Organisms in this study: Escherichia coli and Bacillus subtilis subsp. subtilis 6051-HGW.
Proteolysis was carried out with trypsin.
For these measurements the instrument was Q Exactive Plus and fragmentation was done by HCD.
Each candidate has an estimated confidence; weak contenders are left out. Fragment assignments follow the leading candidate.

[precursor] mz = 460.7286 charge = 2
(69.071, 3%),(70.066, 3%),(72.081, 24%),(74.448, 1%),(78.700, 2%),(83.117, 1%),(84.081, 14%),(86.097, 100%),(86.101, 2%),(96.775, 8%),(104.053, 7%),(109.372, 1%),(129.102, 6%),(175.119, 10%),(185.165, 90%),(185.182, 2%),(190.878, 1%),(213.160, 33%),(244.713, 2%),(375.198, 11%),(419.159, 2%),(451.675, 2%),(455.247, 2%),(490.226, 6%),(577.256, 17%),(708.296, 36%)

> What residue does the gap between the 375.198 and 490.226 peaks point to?
They sit 115.028 apart, and that matches aspartate (D) (residue mass 115.027).

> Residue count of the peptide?
Its length is 8 residues.

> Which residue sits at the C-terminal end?
Residue: arginine (R).

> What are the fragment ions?
72.081,imm V
86.097,imm L/I
104.053,imm M
175.119,y1
185.165,a2
213.160,b2
375.198,y3
490.226,y4
577.256,y5
708.296,y6

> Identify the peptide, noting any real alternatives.
IVMSDAER (99%)

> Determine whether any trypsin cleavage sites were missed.
No site was missed.

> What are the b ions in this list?
b2.

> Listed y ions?
y1, y3, y4, y5 and y6.

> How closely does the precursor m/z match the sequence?
Calc. m/z 460.7289, error -0.7 ppm.